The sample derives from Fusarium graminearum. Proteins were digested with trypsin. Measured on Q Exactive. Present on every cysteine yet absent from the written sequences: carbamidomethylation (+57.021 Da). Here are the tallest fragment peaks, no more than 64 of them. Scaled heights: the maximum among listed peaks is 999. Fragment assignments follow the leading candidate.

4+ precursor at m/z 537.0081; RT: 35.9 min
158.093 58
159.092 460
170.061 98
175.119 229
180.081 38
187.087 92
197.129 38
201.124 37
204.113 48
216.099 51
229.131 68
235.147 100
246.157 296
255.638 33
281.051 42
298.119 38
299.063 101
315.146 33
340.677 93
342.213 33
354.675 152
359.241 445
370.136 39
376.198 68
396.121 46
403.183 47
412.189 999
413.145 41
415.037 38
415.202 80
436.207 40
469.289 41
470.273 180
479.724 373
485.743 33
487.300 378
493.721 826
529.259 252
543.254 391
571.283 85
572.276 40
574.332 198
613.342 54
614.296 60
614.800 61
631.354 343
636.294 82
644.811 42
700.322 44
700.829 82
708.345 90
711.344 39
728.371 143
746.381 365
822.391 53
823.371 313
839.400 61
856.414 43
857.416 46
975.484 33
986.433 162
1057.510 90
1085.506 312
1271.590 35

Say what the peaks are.
  175.119 y1
  246.157 y2
  359.241 y3
  487.300 y4
  574.332 y5
  631.354 y6
  746.381 y7
  571.283 b5
  708.345 b6
  354.675 b6²⁺
  823.371 b7
  412.189 b7²⁺
  986.433 b8
  493.721 b8²⁺
  1085.506 b9
  543.254 b9²⁺
  1271.590 b10
  636.294 b10²⁺
  700.322 b11²⁺
  158.093 y1-NH3
  229.131 y2-NH3
  342.213 y3-NH3
  469.289 y4-H2O
  470.273 y4-NH3
  613.342 y6-H2O
  728.371 y7-H2O
  857.416 y8-NH3
  403.183 b7-H2O²⁺
  201.124 a2
  1057.510 a9
  216.099 internal SQ
  315.146 internal WQ
  159.092 imm W

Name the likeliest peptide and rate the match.
DLRGEHDYVWQDGSQIAR (secure, 99%)